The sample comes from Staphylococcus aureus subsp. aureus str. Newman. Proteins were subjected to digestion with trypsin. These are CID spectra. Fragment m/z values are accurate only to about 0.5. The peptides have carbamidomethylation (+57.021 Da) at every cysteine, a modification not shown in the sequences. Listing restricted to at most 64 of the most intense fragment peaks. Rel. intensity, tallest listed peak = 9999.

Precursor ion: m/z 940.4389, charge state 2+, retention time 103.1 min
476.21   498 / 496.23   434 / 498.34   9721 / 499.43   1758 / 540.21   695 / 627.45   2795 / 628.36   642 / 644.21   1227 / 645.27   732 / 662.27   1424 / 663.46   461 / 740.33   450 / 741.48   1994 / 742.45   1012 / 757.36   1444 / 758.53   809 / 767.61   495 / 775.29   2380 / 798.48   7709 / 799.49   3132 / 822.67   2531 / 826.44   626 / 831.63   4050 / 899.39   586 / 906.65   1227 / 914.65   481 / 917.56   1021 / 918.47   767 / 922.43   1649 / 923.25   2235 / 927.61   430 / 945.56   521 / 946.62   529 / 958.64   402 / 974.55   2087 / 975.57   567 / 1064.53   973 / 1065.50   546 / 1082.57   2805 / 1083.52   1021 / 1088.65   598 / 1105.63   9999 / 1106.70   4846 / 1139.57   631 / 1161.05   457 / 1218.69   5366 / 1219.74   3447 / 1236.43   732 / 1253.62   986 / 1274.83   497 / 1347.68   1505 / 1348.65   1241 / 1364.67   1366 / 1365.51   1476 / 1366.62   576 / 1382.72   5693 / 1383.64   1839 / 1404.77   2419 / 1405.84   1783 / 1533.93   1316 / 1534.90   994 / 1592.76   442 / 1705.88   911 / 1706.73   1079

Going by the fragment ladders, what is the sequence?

Precursor neutral mass is 1878.863 Da (m/z 940.4389, charge state 2+).

y ions: C-terminus first, starting mass water plus a proton (19.018):
y? 498.34: +479.32 = unidentified residues
y? 627.45: +129.11 = E
y? 741.48: +114.03 = N
y? 798.48: +57.00 = G
y? 945.56: +147.08 = F
y? 1105.63: +160.07 = C(+57.02)
y? 1218.69: +113.06 = L/I
y? 1347.68: +128.99 = E
y? 1404.77: +57.09 = G
y? 1533.93: +129.16 = E
Whole peptide (MH+) minus the last y ion: 345.94 = a gap consistent with C(+57.02) + W

b series, N-terminal end first, starting from the mass of a proton (1.007):
b? 476.21: +475.20 = unidentified residues
b? 662.27: +186.06 = a gap consistent with W, or A + D, or E + G, or S + V
b? 775.29: +113.02 = L/I
b? 1082.57: +307.28 = a gap consistent with C(+57.02) + F, or C(+57.02) + M(+15.99)
b? 1139.57: +57.00 = G
b? 1253.62: +114.05 = N
b? 1382.72: +129.10 = E
b? 1592.76: +210.04 = a gap consistent with L/I + P
b? 1705.88: +113.12 = L/I
Delta (MH+ - H2O - last b): 155.98 = R

These steps get as far as {345.94}EGELCFGNE{210.04}LR, leaving the gaps open. L = Leu or Ile.

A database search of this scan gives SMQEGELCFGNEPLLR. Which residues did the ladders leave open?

- SMQ: calculated 346.131, observed 345.94
- PL: calculated 210.137, observed 210.04
Whole peptide: calculated 1878.860 Da, measured 1878.863.

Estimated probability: 0.99
Fragment annotation: y4+ = 498.34 | y5+ +E = 627.45 | y6+ +N = 741.48 | y7+ +G = 798.48 | y8+ +F = 945.56 | y9+ +C = 1105.63 | y10+ +L = 1218.69 | y11+ +E = 1347.68 | y12+ +G = 1404.77 | y13+ +E = 1533.93 | y13++ = 767.61 | y14++ +Q = 831.63 | b4+ = 476.21 | b6+ +GE = 662.27 | b7+ +L = 775.29 | b9+ +CF = 1082.57 | b10+ +G = 1139.57 | b11+ +N = 1253.62 | b12+ +E = 1382.72 | b14+ +PL = 1592.76 | b15+ +L = 1705.88 | y8-H2O+ = 927.61 | y9-NH3+ = 1088.65 | y14-H2O++ = 822.67 | b6-H2O+ = 644.21 | b7-H2O+ = 757.36 | b9-H2O+ = 1064.53 | b11-NH3+ = 1236.43 | b12-H2O+ = 1364.67 | b12-NH3+ = 1365.51 | y4+ isotope = 499.43 | y5+ isotope = 628.36 | b6+ isotope = 663.46 | y6+ isotope = 742.45 | b7-H2O+ isotope = 758.53 | y7+ isotope = 799.49 | b9+ isotope = 1083.52 | y9+ isotope = 1106.70 | y10+ isotope = 1219.74 | y11+ isotope = 1348.65 | b12-NH3+ isotope = 1366.62 | b12+ isotope = 1383.64 | y12+ isotope = 1405.84 | y13+ isotope = 1534.90 | b15+ isotope = 1706.73